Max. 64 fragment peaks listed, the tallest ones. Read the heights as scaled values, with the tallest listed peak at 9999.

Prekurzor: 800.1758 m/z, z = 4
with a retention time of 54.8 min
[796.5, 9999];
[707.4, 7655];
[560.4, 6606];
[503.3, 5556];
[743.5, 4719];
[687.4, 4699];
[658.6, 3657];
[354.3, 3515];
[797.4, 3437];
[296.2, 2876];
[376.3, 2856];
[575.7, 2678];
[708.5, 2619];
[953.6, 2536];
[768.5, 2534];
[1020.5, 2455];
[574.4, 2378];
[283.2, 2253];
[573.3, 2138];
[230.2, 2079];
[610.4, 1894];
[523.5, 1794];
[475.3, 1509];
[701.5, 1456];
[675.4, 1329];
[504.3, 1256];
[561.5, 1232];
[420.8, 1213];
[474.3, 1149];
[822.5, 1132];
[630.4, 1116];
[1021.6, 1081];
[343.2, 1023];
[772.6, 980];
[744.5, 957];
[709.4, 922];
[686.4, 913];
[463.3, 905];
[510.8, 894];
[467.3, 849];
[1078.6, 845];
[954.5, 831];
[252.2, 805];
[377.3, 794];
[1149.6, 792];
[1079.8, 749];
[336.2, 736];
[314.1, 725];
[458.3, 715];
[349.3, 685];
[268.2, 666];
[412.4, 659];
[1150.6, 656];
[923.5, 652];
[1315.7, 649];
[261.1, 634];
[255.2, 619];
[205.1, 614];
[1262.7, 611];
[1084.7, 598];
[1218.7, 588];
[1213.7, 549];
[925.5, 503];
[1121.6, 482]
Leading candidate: [TMT6plex]-LC[Carbamidomethyl]PPVPGQALM[Oxidation]GMVVSPPTPSEPSFK[TMT6plex]
Confidence in the match: toss-up, 50%
Also possible: [TMT6plex]-LC[Carbamidomethyl]PPVPGQALMGM[Oxidation]VVSPPTPSEPSFK[TMT6plex] - toss-up, 50%
Source protein: Alanine aminotransferase 1 (Gpt, Q8QZR5) | Protein positions: 348-373 | Species: Mus musculus
Ions assigned for the leading candidate: b5 = 796.5; y4 = 707.4; b2 = 503.3; y10^2 = 658.6; y4^2 = 354.3; b5 M+1 = 797.4; y1 = 376.3; y4 M+1 = 708.5; a5 = 768.5; y7 = 1020.5; y3 = 610.4; y2 = 523.5; a2 = 475.3; b2 M+1 = 504.3; y7 M+1 = 1021.6; b1 = 343.2; y7^2 = 510.8; b8 = 1078.6; b2^2 = 252.2; y1 M+1 = 377.3; b9 = 1149.6; b4^2 = 349.3; b9 M+1 = 1150.6; y6 = 923.5; y10 = 1315.7; b10 = 1262.7; y9 = 1218.7; y8 = 1121.6

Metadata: The analysed material came from Mus musculus. The proteins had been digested by trypsin. The instrument used was Orbitrap Eclipse. Low-resolution MS/MS; allow 0.5 m/z on fragment masses.